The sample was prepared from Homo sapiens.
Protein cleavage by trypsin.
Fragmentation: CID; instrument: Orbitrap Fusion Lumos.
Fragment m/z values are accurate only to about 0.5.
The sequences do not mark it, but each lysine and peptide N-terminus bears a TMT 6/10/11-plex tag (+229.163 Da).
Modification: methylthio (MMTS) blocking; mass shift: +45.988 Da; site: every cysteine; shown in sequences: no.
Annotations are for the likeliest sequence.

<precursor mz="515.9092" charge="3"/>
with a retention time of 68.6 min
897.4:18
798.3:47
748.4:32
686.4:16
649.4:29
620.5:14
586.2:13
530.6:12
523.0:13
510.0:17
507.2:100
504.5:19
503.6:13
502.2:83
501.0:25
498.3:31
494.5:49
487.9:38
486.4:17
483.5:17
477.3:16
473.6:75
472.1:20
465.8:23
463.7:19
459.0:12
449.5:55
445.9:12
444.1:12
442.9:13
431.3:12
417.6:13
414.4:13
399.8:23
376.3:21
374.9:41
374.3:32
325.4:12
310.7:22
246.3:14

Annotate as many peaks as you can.
246.3  y2 +AR
374.3  y3 +Q
502.2  y4 +Q
649.4  y5 +F
325.4  y5++
798.3  y6 +C
399.8  y6++
463.7  y7++ +Q
620.5  b4
748.4  b5 +Q
374.9  b5++
897.4  b6 +C
449.5  b6++
523.0  b7++ +F
686.4  b10++ +QQA
510.0  parent-H2O+++

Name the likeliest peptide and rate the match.
GADFQCFQQAR
Match confidence: 99%
Alternatives: none in contention

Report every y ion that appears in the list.
y2, y3, y4, y5, y6 and y7.

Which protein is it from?
Collagen alpha-1(XVIII) chain (COL18A1, P39060), residues 1599 to 1609.

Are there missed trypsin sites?
Zero.